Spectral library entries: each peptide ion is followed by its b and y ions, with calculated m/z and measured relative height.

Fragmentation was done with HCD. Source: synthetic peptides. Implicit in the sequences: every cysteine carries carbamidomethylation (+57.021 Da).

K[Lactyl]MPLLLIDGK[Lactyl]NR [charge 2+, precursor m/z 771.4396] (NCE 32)
moz: 175.119; intensity: 5; id: y1
moz: 289.162; intensity: 4; id: y2
moz: 332.164; intensity: 27; id: b2
moz: 387.709; intensity: 1; id: y6^2
moz: 429.217; intensity: 8; id: b3
moz: 441.280; intensity: 1; id: b7^2
moz: 444.251; intensity: 1; id: y7^2
moz: 489.278; intensity: 2; id: y3
moz: 500.793; intensity: 1; id: y8^2
moz: 527.304; intensity: 1; id: b9^2
moz: 542.301; intensity: 5; id: b4
moz: 546.299; intensity: 46; id: y4
moz: 557.335; intensity: 1; id: y9^2
moz: 605.861; intensity: 20; id: y10^2
moz: 655.385; intensity: 5; id: b5
moz: 661.326; intensity: 34; id: y5
moz: 671.382; intensity: 2; id: y11^2
moz: 768.469; intensity: 3; id: b6
moz: 774.410; intensity: 46; id: y6
moz: 881.553; intensity: 1; id: b7
moz: 887.495; intensity: 52; id: y7
moz: 1000.579; intensity: 43; id: y8
moz: 1113.663; intensity: 8; id: y9
moz: 1210.715; intensity: 100; id: y10
moz: 1253.717; intensity: 1; id: b10
moz: 1341.756; intensity: 2; id: y11

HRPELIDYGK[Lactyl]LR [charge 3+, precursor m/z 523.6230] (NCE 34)
moz: 175.119; intensity: 23; id: y1
moz: 260.635; intensity: 35; id: b4^2
moz: 273.174; intensity: 2; id: y4^2
moz: 288.203; intensity: 14; id: y2
moz: 294.167; intensity: 15; id: b2
moz: 317.177; intensity: 43; id: b5^2
moz: 354.706; intensity: 10; id: y5^2
moz: 373.719; intensity: 11; id: b6^2
moz: 431.233; intensity: 39; id: b7^2
moz: 488.319; intensity: 10; id: y3
moz: 520.263; intensity: 42; id: b4
moz: 545.341; intensity: 70; id: y4
moz: 633.347; intensity: 83; id: b5
moz: 708.404; intensity: 69; id: y5
moz: 746.431; intensity: 7; id: b6
moz: 823.431; intensity: 100; id: y6
moz: 861.458; intensity: 26; id: b7
moz: 936.515; intensity: 16; id: y7

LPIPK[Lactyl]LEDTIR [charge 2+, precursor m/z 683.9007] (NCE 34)
moz: 175.119; intensity: 18; id: y1
moz: 211.144; intensity: 51; id: b2
moz: 288.203; intensity: 2; id: y2
moz: 324.228; intensity: 6; id: b3
moz: 389.251; intensity: 11; id: y3
moz: 504.278; intensity: 4; id: y4
moz: 522.290; intensity: 56; id: y8^2
moz: 540.303; intensity: 2; id: b9^2
moz: 578.832; intensity: 2; id: y9^2
moz: 627.359; intensity: 1; id: y10^2
moz: 633.320; intensity: 6; id: y5
moz: 746.404; intensity: 16; id: y6
moz: 946.520; intensity: 11; id: y7
moz: 1043.573; intensity: 100; id: y8
moz: 1156.657; intensity: 12; id: y9
moz: 1253.710; intensity: 4; id: y10

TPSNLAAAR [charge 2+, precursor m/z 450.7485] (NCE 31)
moz: 175.119; intensity: 20; id: y1
moz: 199.108; intensity: 28; id: b2
moz: 246.156; intensity: 7; id: y2
moz: 251.161; intensity: 1; id: y5^2
moz: 286.140; intensity: 4; id: b3
moz: 308.182; intensity: 1; id: y6^2
moz: 317.193; intensity: 24; id: y3
moz: 351.698; intensity: 1; id: y7^2
moz: 388.230; intensity: 54; id: y4
moz: 400.225; intensity: 100; id: y8^2
moz: 501.314; intensity: 27; id: y5
moz: 513.267; intensity: 3; id: b5
moz: 584.304; intensity: 1; id: b6
moz: 615.357; intensity: 35; id: y6
moz: 655.341; intensity: 1; id: b7
moz: 702.389; intensity: 83; id: y7
moz: 799.442; intensity: 11; id: y8

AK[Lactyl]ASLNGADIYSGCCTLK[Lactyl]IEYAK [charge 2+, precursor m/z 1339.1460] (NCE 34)
moz: 147.113; intensity: 17; id: y1
moz: 218.150; intensity: 20; id: y2
moz: 272.160; intensity: 100; id: b2
moz: 343.198; intensity: 58; id: b3
moz: 381.213; intensity: 29; id: y3
moz: 430.230; intensity: 20; id: b4
moz: 510.256; intensity: 44; id: y4
moz: 623.340; intensity: 37; id: y5
moz: 657.357; intensity: 6; id: b6
moz: 714.378; intensity: 6; id: b7
moz: 823.456; intensity: 41; id: y6
moz: 900.442; intensity: 6; id: b9
moz: 936.540; intensity: 14; id: y7
moz: 1037.588; intensity: 10; id: y8

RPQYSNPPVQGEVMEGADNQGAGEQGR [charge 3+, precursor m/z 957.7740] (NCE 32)
moz: 175.119; intensity: 8; id: y1
moz: 232.140; intensity: 23; id: y2
moz: 254.161; intensity: 6; id: b2
moz: 360.199; intensity: 20; id: y3
moz: 373.683; intensity: 2; id: b6^2
moz: 382.220; intensity: 3; id: b3
moz: 401.694; intensity: 1; id: y8^2
moz: 422.209; intensity: 9; id: b7^2
moz: 458.715; intensity: 1; id: y9^2
moz: 470.735; intensity: 7; id: b8^2
moz: 489.242; intensity: 7; id: y4
moz: 516.229; intensity: 1; id: y10^2
moz: 520.270; intensity: 7; id: b9^2
moz: 545.283; intensity: 4; id: b4
moz: 546.263; intensity: 28; id: y5
moz: 580.258; intensity: 1; id: y12^2
moz: 584.299; intensity: 14; id: b10^2
moz: 612.810; intensity: 17; id: b11^2
moz: 617.300; intensity: 7; id: y6
moz: 632.315; intensity: 6; id: b5
moz: 644.779; intensity: 1; id: y13^2
moz: 674.322; intensity: 42; id: y7
moz: 677.331; intensity: 21; id: b12^2
moz: 710.299; intensity: 3; id: y14^2
moz: 726.865; intensity: 17; id: b13^2
moz: 746.358; intensity: 100; id: b6
moz: 759.834; intensity: 3; id: y15^2
moz: 792.385; intensity: 6; id: b14^2
moz: 802.380; intensity: 11; id: y8
moz: 843.411; intensity: 8; id: b7
moz: 856.907; intensity: 6; id: b15^2
moz: 885.417; intensity: 8; id: b16^2
moz: 916.423; intensity: 26; id: y9
moz: 920.936; intensity: 1; id: b17^2
moz: 966.429; intensity: 1; id: y19^2
moz: 1031.450; intensity: 17; id: y10
moz: 1039.532; intensity: 28; id: b9
moz: 1063.482; intensity: 12; id: y21^2
moz: 1099.500; intensity: 3; id: b20^2
moz: 1102.487; intensity: 20; id: y11
moz: 1128.011; intensity: 1; id: b21^2
moz: 1159.509; intensity: 31; id: y12
moz: 1163.530; intensity: 1; id: b22^2
moz: 1164.020; intensity: 2; id: y23^2
moz: 1167.591; intensity: 8; id: b10
moz: 1192.040; intensity: 1; id: b23^2
moz: 1224.612; intensity: 3; id: b11
moz: 1288.551; intensity: 19; id: y13
moz: 1353.655; intensity: 16; id: b12
moz: 1419.592; intensity: 19; id: y14
moz: 1452.723; intensity: 8; id: b13
moz: 1518.660; intensity: 3; id: y15
moz: 1583.763; intensity: 2; id: b14
moz: 1647.703; intensity: 1; id: y16
moz: 1704.724; intensity: 1; id: y17
moz: 1712.806; intensity: 3; id: b15
moz: 1769.828; intensity: 1; id: b16
moz: 1840.865; intensity: 1; id: b17
moz: 1931.851; intensity: 1; id: y19
moz: 1955.892; intensity: 1; id: b18